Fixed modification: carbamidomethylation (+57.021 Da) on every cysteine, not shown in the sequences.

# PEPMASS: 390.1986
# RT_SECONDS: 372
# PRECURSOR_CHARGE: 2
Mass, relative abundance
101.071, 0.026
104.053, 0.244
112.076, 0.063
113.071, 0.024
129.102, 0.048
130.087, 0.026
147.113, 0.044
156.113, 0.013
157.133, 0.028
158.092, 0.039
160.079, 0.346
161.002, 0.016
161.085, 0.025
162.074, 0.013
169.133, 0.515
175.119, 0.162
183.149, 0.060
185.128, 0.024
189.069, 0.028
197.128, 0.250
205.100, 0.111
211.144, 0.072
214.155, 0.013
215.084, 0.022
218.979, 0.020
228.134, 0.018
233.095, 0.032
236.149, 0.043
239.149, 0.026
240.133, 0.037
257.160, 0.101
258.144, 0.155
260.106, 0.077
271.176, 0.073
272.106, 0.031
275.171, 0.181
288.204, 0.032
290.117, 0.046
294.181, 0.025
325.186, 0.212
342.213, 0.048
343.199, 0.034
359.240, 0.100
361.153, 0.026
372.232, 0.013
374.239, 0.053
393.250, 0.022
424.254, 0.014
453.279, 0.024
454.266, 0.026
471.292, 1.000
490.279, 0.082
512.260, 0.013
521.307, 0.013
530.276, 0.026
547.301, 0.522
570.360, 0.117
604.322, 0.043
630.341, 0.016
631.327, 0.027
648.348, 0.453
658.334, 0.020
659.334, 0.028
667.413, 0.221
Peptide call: MTGMALR
ID confidence: firm, 99%
Elemental formula: C31H58N10O9S2
Error: -0.4 ppm
Explained intensity: 35%
Bonds covered: 6 of 6
Precursor neutral mass: 778.383 Da
Stretches of unproven order: none
Explained peaks:
547.301: y5
648.348: y6
104.053: immonium M
175.119: y1
205.100: a2
359.240: y3
490.279: y4
260.106: int(GMA)
271.176: y2-NH3
342.213: y3-NH3
290.117: b3
158.092: y1-NH3
288.204: y2
233.095: b2
272.106: b3-H2O
631.327: y6-NH3
361.153: int(TGMA)
530.276: y5-NH3
215.084: b2-H2O
630.341: y6-H2O

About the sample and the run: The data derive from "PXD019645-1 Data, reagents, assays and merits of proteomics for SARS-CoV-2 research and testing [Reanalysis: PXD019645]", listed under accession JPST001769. The proteins were cleaved with trypsin. Measured on Orbitrap Fusion Lumos.